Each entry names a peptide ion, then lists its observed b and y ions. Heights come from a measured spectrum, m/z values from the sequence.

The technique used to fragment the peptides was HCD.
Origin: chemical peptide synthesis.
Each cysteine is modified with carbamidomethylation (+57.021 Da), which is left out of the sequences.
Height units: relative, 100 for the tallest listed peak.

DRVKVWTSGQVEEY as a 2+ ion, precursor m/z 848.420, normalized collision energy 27
```
182.081;23% y_1
272.135;5% b_2
311.124;9% y_2
371.204;4% b_3
440.166;8% y_3
499.299;19% b_4
539.235;8% y_4
579.307;28% b_10^2
598.367;34% b_5
628.841;39% b_11^2
693.362;70% b_12^2
757.884;100% b_13^2
784.446;28% b_6
790.907;14% y_13^2
811.347;3% y_7
885.494;14% b_7
912.395;6% y_8
972.526;9% b_8
1029.548;8% b_9
1098.474;10% y_9
1157.606;23% b_10
1256.675;19% b_11
1385.717;9% b_12
```

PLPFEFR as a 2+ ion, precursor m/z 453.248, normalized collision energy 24
```
175.119;1% y_1
211.144;31% b_2
308.197;1% b_3
322.187;5% y_2
348.179;54% y_5^2
404.721;4% y_6^2
451.230;2% y_3
598.298;5% y_4
695.351;100% y_5
808.435;3% y_6
```

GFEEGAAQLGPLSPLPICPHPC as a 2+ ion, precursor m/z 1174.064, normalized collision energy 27
```
276.101;14% y_2
334.140;8% b_3
510.213;15% y_4
591.241;13% b_6
662.278;19% b_7
670.244;19% y_5
790.337;15% b_8
880.380;58% y_7
903.421;27% b_9
960.442;8% b_10
1090.517;66% y_9
1177.549;31% y_10
1257.611;10% b_13
1290.633;9% y_11
1387.686;50% y_12
1444.708;100% y_13
1557.792;32% y_14
1685.850;12% y_15
1756.887;9% y_16
```

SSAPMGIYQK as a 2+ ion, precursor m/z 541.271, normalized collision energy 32
```
147.113;10% y_1
175.071;13% b_2
246.108;2% b_3
275.171;6% y_2
343.161;1% b_4
370.194;2% y_6^2
418.720;100% y_7^2
438.235;24% y_3
454.239;7% y_8^2
551.319;3% y_4
608.340;47% y_5
739.381;36% y_6
836.433;83% y_7
907.471;13% y_8
994.503;1% y_9
```

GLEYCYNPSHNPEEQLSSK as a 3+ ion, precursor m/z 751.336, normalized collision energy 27
```
147.113;5% y_1
171.113;93% b_2
234.145;10% y_2
300.155;49% b_3
321.177;17% y_3
434.261;7% y_4
459.232;10% y_8^2
463.219;8% b_4
516.254;2% y_9^2
562.320;8% y_5
584.783;9% y_10^2
623.249;6% b_5
628.299;6% y_11^2
676.826;80% y_12^2
691.362;9% y_6
733.847;39% y_13^2
786.313;3% b_6
815.379;58% y_14^2
820.405;4% y_7
895.394;80% y_15^2
917.457;34% y_8
976.926;100% y_16^2
1031.500;17% y_9
1041.447;50% y_17^2
1168.559;6% y_10
1255.591;3% y_11
1352.644;15% y_12
1466.687;3% y_13
```

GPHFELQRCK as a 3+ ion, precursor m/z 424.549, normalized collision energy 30
```
147.113;30% y_1
155.081;19% b_2
292.140;21% b_3
307.143;13% y_2
352.697;19% y_5^2
417.219;20% y_6^2
463.245;22% y_3
490.753;90% y_7^2
559.282;100% y_8^2
568.251;19% b_5
591.303;41% y_4
704.387;37% y_5
833.430;37% y_6
980.498;30% y_7
```

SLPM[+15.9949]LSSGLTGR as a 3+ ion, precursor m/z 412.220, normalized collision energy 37
```
175.119;100% y_1
201.123;26% b_2
232.140;52% y_2
333.188;51% y_3
590.326;25% y_6
677.358;31% y_7
790.442;18% y_8
```

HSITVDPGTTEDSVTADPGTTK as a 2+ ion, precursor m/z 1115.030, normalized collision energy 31
```
225.098;26% b_2
338.182;10% b_3
439.230;4% b_4
503.282;100% y_5
538.298;6% b_5
653.325;53% b_6
790.394;4% y_8
976.495;10% y_10
1321.612;4% y_13
1576.734;31% y_16
1691.761;3% y_17
1726.777;11% b_17
```

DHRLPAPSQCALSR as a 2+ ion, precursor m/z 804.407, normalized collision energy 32
```
175.119;12% y_1
253.093;2% b_2
409.194;3% b_3
581.775;1% b_10^2
678.364;3% y_12^2
746.894;100% y_13^2
918.446;2% y_8
989.483;3% y_9
1086.536;9% y_10
1199.620;4% y_11
```

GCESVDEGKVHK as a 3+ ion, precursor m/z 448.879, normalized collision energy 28
```
147.113;18% y_1
218.059;100% b_2
284.172;4% y_2
284.682;3% y_5^2
347.102;4% b_3
349.203;7% y_6^2
383.240;3% y_3
406.717;20% y_7^2
456.251;18% y_8^2
499.767;25% y_9^2
564.288;55% y_10^2
568.357;9% y_5
697.399;10% y_6
812.426;26% y_7
911.495;3% y_8
```

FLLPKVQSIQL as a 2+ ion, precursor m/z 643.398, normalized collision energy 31
```
132.102;6% y_1
260.160;24% y_2
261.160;100% b_2
374.244;11% b_3
456.779;4% y_8^2
698.460;5% b_6
826.519;6% b_7
912.551;62% y_8
913.551;28% b_8
1025.635;14% y_9
1026.635;20% b_9
```

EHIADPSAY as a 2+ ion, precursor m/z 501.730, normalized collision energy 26
```
182.081;100% y_1
253.118;31% y_2
267.109;6% b_2
332.158;5% b_6^2
375.674;4% b_7^2
380.193;10% b_3
411.193;6% b_8^2
437.203;8% y_4
437.209;8% y_8^2
451.230;5% b_4
566.257;32% b_5
663.310;8% b_6
750.342;30% b_7
821.379;70% b_8
```